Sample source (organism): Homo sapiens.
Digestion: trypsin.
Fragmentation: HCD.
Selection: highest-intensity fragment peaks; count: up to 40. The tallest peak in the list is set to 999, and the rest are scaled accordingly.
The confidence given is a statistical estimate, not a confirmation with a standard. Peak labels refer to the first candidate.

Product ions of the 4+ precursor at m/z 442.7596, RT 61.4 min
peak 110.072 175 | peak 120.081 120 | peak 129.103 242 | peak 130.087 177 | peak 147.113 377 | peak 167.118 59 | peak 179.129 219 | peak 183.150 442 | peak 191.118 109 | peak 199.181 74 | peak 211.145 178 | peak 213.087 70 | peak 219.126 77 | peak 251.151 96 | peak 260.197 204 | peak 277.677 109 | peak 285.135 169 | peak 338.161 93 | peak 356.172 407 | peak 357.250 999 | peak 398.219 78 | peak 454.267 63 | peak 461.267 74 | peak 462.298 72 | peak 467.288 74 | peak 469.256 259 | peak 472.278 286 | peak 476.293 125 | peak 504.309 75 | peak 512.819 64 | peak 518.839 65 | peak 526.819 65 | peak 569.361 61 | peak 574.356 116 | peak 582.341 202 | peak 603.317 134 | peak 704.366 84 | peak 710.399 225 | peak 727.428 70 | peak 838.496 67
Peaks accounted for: 147.113 y1 +K, 260.197 y2 +I, 357.250 y3 +P, 179.129 y3^2+, 472.278 y4 +D, 603.317 y5 +M, 704.366 y6 +T, 356.172 b3 +AFH, 469.256 b4 +L, 582.341 b5 +L, 710.399 b6 +Q, 838.496 b7 +K, 476.293 b8^2+ +L, 129.103 y1-H2O, 130.087 y1-NH3, 454.267 y4-H2O, 338.161 b3-H2O, 467.288 b8-H2O^2+, 574.356 b10-H2O^2+, 191.118 a2, 183.150 int(PI-CO), 211.145 int(PI), 213.087 int(DP), 251.151 int(HL), 285.135 int(FH), 398.219 int(FHL), 110.072 imm(H), 120.081 imm(F)
Potential peptides: {"AFHLLQKLLTMDPIK": "very high"}
Chemical formula: C83H138N20O20S; Intensity explained: 87%; Bond coverage: 12 of 14